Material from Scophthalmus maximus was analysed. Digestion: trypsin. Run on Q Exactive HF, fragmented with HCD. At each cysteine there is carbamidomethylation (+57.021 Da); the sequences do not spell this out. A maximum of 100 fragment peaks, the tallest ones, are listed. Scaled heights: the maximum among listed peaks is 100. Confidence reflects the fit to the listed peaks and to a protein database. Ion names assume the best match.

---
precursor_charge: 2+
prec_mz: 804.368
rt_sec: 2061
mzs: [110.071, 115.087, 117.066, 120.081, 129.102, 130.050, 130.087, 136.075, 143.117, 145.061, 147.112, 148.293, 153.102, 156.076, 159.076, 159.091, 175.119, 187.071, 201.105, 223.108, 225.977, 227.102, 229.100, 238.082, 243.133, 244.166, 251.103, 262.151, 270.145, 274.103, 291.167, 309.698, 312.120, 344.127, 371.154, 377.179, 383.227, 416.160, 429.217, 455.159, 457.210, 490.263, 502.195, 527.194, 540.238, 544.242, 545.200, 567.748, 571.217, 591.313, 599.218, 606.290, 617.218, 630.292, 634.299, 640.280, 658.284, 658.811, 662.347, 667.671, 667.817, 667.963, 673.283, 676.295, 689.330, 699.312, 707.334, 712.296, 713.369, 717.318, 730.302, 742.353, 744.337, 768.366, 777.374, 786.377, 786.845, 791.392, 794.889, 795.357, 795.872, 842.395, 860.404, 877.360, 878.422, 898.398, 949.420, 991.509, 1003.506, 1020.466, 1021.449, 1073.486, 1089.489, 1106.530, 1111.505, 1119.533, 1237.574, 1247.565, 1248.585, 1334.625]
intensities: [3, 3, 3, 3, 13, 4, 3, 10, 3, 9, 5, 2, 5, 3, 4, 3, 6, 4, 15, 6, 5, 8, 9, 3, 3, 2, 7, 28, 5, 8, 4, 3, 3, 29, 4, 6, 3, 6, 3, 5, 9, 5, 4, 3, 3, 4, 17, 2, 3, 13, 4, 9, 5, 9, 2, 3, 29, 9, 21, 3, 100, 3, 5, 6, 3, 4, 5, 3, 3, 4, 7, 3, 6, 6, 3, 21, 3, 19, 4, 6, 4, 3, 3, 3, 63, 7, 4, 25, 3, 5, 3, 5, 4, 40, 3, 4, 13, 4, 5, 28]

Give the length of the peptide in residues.
15 amino acid residues.

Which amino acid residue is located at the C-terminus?
Arginine [R].

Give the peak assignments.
{"a2": 117.066, "b2": 145.061, "internal GE-CO": 159.076, "y1": 175.119, "internal GE": 187.071, "internal PM-CO": 201.105, "internal EP": 227.102, "internal PM": 229.100, "y2": 262.151, "b3": 274.103, "internal PMD": 344.127, "b4": 371.154, "y3": 377.179, "internal PMDL": 457.210, "y4": 490.263, "b5": 502.195, "internal PMDLS": 544.242, "y5": 591.313, "b6-H2O": 599.218, "b6": 617.218, "y12-H2O(2+)": 658.811, "y6": 662.347, "y12(2+)": 667.817, "internal PMDLSE": 673.283, "b7-H2O": 712.296, "b7": 730.302, "y7": 791.392, "p-H2O(2+)": 795.357, "y8-H2O": 860.404, "y8": 878.422, "y9": 991.509, "y10": 1106.530, "y11": 1237.574, "y12": 1334.625}

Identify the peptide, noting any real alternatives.
SGEPMDLSEATLDSR
Confidence: 99%

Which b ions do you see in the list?
b2, b3, b4, b5, b6 and b7.

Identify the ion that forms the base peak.
The ion y12(2+) gives the peak at m/z 667.817; it corresponds to the last 12 residues (PMDLSEATLDSR), charge 2+.

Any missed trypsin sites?
Zero.